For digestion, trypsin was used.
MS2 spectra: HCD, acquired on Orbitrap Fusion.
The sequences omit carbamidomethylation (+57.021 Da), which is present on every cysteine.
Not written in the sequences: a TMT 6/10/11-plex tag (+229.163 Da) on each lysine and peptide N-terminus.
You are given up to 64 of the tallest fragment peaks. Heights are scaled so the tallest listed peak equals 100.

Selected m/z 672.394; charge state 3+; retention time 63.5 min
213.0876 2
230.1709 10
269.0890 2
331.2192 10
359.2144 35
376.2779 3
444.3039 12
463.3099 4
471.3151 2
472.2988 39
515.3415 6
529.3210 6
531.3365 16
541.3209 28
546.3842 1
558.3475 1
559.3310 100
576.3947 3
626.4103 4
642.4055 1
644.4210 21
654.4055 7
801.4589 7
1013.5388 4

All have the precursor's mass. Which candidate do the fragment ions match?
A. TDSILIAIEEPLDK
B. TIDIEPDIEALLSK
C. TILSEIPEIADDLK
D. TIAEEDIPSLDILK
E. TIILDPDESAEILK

Option B.

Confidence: 0.99
Peaks accounted for: 213.0876: int PD, 230.1709: intact tag, 331.2192: b1+, 376.2779: y1+, 444.3039: b2+, 463.3099: y2+, 531.3365: a3+, 541.3209: b3-H2O+, 559.3310: b3+, 576.3947: y3+, 654.4055: b4-H2O+, 801.4589: b5+, 1013.5388: b7+